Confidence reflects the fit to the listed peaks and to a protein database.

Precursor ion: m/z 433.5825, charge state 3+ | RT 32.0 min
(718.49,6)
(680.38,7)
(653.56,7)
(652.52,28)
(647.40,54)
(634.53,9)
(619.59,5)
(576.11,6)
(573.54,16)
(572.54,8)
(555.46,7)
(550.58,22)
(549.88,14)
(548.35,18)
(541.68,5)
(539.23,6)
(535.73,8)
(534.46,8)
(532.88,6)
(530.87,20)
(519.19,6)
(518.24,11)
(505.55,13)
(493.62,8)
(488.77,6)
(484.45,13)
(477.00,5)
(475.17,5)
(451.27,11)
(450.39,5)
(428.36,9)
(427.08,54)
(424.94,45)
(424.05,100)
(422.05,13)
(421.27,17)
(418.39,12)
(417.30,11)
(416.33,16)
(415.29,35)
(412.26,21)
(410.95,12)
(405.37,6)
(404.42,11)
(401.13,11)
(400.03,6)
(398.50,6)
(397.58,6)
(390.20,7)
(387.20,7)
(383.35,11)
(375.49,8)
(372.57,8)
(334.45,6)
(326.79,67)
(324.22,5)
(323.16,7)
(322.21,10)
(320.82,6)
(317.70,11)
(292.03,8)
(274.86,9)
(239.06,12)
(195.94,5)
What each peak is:
- y3 +AHR, 383.35
- y4 +T, 484.45
- y5 +A, 555.46
- y6 +P, 652.52
- y6^2, 326.79
- y10^2, 530.87
- b2 +TH, 239.06
- b4 +LV, 451.27
- b5 +P, 548.35
- b5^2, 274.86
- b6 +V, 647.40
- y6 iso1, 653.56
Putative IDs:
1. THLVPVPATAHR (confidence 99%)
Molecular formula: C58H95N19O15 | Calculated mass: 1297.7255 Da | Precursor mass error: +0.1 ppm | Intensity explained: 28% | Bonds covered: 7 of 11 | Taxon: Trypanosoma brucei | Measured neutral mass: 1297.726 Da

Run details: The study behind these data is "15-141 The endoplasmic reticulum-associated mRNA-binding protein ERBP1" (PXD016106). Organism(s): Trypanosoma brucei. Sample details: material: bloodstream-form cells, affinity-purified protein complexes; extract: tandem affinity purification eluate. Digestion was done with trypsin. The spectra come from LTQ Orbitrap, and fragmentation was by CID. Fragment masses are of low resolution, good to about 0.5 m/z.